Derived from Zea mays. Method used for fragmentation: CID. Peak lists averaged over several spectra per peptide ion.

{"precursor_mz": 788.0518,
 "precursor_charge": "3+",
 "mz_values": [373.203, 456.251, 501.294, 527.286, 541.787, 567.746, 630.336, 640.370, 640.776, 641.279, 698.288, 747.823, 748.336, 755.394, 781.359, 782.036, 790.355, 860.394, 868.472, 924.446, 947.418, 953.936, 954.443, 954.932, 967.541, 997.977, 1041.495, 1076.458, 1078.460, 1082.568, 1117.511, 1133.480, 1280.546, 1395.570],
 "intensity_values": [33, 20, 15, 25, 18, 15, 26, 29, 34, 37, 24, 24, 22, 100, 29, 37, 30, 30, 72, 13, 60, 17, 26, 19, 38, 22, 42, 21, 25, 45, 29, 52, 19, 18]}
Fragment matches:
- 373.20: y3
- 456.25: b4
- 501.29: y4
- 527.29: b5
- 541.79: b10(2+)
- 630.34: y5
- 640.37: b6
- 640.78: y11(2+)
- 641.28: y11(2+) isotope
- 698.29: y12(2+)
- 747.82: y13(2+)
- 748.34: y13(2+) isotope
- 755.39: b7
- 782.04: parent-H2O(3+)
- 860.39: y7
- 868.47: b8
- 947.42: y8
- 953.94: y17(2+)
- 954.44: y17(2+) isotope
- 954.93: y17(2+) 2nd isotope
- 967.54: b9
- 1076.46: y9
- 1082.57: b10
- 1117.51: y20(2+)
- 1133.48: y10
- 1280.55: y11
- 1395.57: y12
Best candidate: KNNVALDIVDFGESDDEKPEK
Probability correct: 0.99
Elemental formula: C101H160N26O39
Intensity explained: 83%
Bonds covered: 15 of 20
Stretches of unproven order: N2-V4, P19-K21